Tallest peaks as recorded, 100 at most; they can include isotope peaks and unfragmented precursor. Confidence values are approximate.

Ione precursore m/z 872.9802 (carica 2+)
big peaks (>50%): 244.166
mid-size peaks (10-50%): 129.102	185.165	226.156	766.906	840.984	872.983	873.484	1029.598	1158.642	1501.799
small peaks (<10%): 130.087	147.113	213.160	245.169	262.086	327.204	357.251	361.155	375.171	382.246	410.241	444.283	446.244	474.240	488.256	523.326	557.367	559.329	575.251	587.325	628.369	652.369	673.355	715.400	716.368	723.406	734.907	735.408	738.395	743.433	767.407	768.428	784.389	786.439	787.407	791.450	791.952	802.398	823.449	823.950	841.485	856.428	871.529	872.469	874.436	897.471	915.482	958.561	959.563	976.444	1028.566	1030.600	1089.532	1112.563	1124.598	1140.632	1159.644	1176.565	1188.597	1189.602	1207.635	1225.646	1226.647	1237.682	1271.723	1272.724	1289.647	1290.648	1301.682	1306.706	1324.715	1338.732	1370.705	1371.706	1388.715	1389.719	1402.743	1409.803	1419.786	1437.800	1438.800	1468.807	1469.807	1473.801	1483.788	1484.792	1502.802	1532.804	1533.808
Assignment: VLGGM[Oxidation]IEASKGEISIPK
Estimated confidence: 99%
PTMs: oxidation on M5 | Elemental formula: C76H133N19O25S | Order not shown by the fragments: S9-K10, G11-E12
Peaks accounted for: y1-H2O at 129.102, y1-NH3 at 130.087, y1 at 147.113, a2 at 185.165, b2 at 213.160, y2-H2O at 226.156, y2 at 244.166, y2 isotope at 245.169, int GGM[Oxidation] at 262.086, b4 at 327.204, y3 at 357.251, int LGGM[Oxidation] at 375.171, b5-CH4SO at 410.241, y4 at 444.283, a5 at 446.244, b5 at 474.240, b6-CH4SO at 523.326, y5 at 557.367, a6 at 559.329, b6 at 587.325, b7-CH4SO at 652.369, b7 at 716.368, b8-CH4SO at 723.406, y15-CH4SO(2+) at 734.907, y15-CH4SO(2+) isotope at 735.408, y14(2+) at 738.395, y7 at 743.433, y15(2+) at 766.906, y15(2+) isotope at 767.407, b8 at 787.407, y16-CH4SO(2+) at 791.450, y16-CH4SO(2+) isotope at 791.952, y16(2+) at 823.449, y16(2+) isotope at 823.950, precursor-CH4SO(2+) at 840.984, precursor-CH4SO(2+) isotope at 841.485, b9-H2O at 856.428, precursor(2+) at 872.983, precursor(2+) isotope at 873.484, y9 at 958.561, y9 isotope at 959.563, y10 at 1029.598, y10 isotope at 1030.600, b12-CH4SO at 1124.598, y11-H2O at 1140.632, y11 at 1158.642, y11 isotope at 1159.644, b12 at 1188.597, b12 isotope at 1189.602, b13-CH4SO at 1237.682, y12 at 1271.723, y12 isotope at 1272.724, b13 at 1301.682, b14-CH4SO at 1324.715, b14-H2O at 1370.705, b14-H2O isotope at 1371.706, b14 at 1388.715, b14 isotope at 1389.719, b15-CH4SO at 1437.800, b15-CH4SO isotope at 1438.800, y15-CH4SO at 1468.807, y15-CH4SO isotope at 1469.807, a15 at 1473.801, b15-H2O at 1483.788, b15-H2O isotope at 1484.792, b15 at 1501.799, b15 isotope at 1502.802, y15 at 1532.804, y15 isotope at 1533.808

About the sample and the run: The sample comes from Borreliella burgdorferi. Experimental condition: run type: fraction series; strain: B31-5A4; extract: total proteome, high pH reversed-phase fractionation; fraction: fraction 7.